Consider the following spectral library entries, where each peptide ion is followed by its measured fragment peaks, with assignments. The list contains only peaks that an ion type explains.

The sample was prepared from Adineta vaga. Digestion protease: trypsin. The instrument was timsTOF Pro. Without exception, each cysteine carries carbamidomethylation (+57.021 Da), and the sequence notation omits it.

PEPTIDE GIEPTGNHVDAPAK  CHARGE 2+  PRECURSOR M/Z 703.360
(1235.609,5) [y12]
(1106.563,45) [y11]
(1091.499,4) [b11]
(1074.481,4) [b11-NH3]
(1063.516,4) [a11]
(1020.475,17) [b10]
(1009.507,6) [y10]
(908.459,16) [y9]
(905.451,4) [b9]
(851.444,10) [y8]
(737.400,7) [y7]
(694.853,17) [parent-NH3++]
(694.351,10) [parent-H2O++]
(669.330,4) [b7]
(618.307,28) [y12++]
(609.301,52) [y12-H2O++]
(606.299,8) [internal PTGNHV]
(600.337,7) [y6]
(553.784,100) [y11++]
(545.273,14) [y11-NH3++]
(507.235,5) [internal PTGNH]
(501.266,11) [y5]
(496.747,4) [y10-NH3++]
(496.259,5) [y10-H2O++]
(386.241,11) [y4]
(315.204,10) [y3]
(282.147,3) [b3-H2O]
Confidence in the match: very high, 99%

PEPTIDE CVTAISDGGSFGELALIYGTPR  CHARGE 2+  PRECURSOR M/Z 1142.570
(1578.754,5) [b16]
(1537.800,8) [y15]
(1336.719,9) [y12]
(1281.537,8) [b13]
(1189.656,24) [y11]
(1133.560,14) [parent-H2O++]
(1132.637,6) [y10]
(1095.479,5) [b11]
(1077.472,10) [b11-H2O]
(1013.016,11) [y20++]
(948.410,20) [b10]
(930.405,5) [b10-H2O]
(890.511,13) [y8]
(861.381,11) [b9]
(819.472,34) [y7]
(804.356,8) [b8]
(747.335,20) [b7]
(729.329,8) [b7-H2O]
(706.389,67) [y6]
(632.307,27) [b6]
(614.300,8) [b6-H2O]
(593.305,100) [y5]
(575.290,4) [y5-H2O]
(545.275,55) [b5]
(527.269,4) [b5-H2O]
(517.282,15) [a5]
(432.192,55) [b4]
(430.241,52) [y4]
(414.181,22) [b4-H2O]
(404.197,5) [a4]
(373.220,4) [y3]
(361.156,16) [b3]
(343.143,14) [b3-H2O]
(272.172,5) [y2]
(272.161,5) [internal VTA]
(232.112,6) [a2]
Confidence in the match: very high, 99%

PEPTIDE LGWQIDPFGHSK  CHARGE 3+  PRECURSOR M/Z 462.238
(1028.514,10) [y9]
(1011.497,4) [y9-NH3]
(900.455,15) [y8]
(787.375,26) [y7]
(770.342,4) [y7-NH3]
(672.348,100) [y6]
(654.334,15) [y6-H2O]
(599.293,9) [y10-NH3++]
(575.295,30) [y5]
(543.262,7) [internal WQID]
(505.756,5) [y9-H2O++]
(485.251,16) [b4]
(467.239,5) [b4-H2O]
(428.229,30) [y4]
(417.178,4) [internal DPFG]
(372.167,12) [internal GWQ]
(371.207,7) [y3]
(357.195,8) [b3]
(342.158,4) [internal FGH]
(336.680,8) [y6++]
(245.128,4) [internal PF]
(244.110,4) [internal GW]
Confidence in the match: very high, 99%

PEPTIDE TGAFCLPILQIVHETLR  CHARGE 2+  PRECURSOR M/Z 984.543
(1318.781,100) [y11]
(995.566,24) [y8]
(869.994,20) [y14++]
(860.442,38) [b8]
(796.458,24) [y13++]
(787.436,37) [y13-H2O++]
(754.422,29) [y6]
(716.441,34) [y12++]
(659.901,54) [y11++]
(655.350,48) [y5]
(650.294,81) [b6]
(632.293,19) [b6-H2O]
(537.213,30) [b5]
Confidence in the match: very high, 99%